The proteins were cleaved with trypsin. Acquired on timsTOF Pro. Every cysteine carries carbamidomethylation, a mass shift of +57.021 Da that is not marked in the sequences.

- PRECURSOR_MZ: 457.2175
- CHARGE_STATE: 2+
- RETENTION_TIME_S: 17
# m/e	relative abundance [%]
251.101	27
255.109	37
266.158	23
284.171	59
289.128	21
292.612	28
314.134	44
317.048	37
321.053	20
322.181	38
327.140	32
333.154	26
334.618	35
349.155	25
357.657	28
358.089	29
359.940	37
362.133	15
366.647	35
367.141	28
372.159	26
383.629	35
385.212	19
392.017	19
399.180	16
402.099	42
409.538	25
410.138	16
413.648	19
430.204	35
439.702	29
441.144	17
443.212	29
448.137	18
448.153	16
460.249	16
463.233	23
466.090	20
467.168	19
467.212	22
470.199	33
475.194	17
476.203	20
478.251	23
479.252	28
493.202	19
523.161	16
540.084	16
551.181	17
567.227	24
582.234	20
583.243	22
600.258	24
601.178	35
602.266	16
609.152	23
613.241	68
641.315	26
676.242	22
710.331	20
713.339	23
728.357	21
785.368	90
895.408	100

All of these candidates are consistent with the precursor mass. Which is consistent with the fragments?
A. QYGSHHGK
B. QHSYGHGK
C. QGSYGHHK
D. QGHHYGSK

The answer is C. Count of matched b and y ions: 3 for A, 1 for B, 5 for C and 2 for D.

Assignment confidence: very high, 99%
Labelled peaks: 255.109: b3-H2O, 284.171: y2, 475.194: b5-H2O, 478.251: y4, 493.202: b5, 613.241: b6-NH3, 641.315: y5, 710.331: y6-H2O, 785.368: y7